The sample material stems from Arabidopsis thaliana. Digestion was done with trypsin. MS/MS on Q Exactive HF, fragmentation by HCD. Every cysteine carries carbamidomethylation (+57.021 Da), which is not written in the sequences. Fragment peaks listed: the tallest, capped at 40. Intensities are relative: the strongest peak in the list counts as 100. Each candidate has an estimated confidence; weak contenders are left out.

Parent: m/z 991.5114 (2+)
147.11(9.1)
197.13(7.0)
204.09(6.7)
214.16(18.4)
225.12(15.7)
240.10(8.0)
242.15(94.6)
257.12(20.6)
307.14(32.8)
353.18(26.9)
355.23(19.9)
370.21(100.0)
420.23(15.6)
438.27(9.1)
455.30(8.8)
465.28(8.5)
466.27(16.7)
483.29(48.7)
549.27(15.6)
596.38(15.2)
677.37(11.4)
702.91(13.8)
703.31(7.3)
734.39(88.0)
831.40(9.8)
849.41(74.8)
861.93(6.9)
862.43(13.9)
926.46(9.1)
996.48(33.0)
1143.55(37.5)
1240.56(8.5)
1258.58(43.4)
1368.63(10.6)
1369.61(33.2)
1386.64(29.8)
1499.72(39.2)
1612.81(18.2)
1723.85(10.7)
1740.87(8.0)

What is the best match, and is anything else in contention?
IQQLLQDFFN[Deamidated]GKELCK (confidence 99%)

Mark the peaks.
147.11 y1
307.14 y2
420.23 y3
549.27 y4
677.37 y5
734.39 y6
849.41 y7
996.48 y8
1143.55 y9
1258.58 y10
1386.64 y11
1499.72 y12
1612.81 y13
1740.87 y14
242.15 b2
370.21 b3
483.29 b4
596.38 b5
831.40 y7-H2O
1240.56 y10-H2O
1368.63 y11-H2O
1369.61 y11-NH3
1723.85 y14-NH3
861.93 y14-H2O++
862.43 y14-NH3++
926.46 y15-NH3++
225.12 b2-NH3
353.18 b3-NH3
465.28 b4-H2O
466.27 b4-NH3
214.16 a2
455.30 a4
257.12 QQ internal
355.23 QLL internal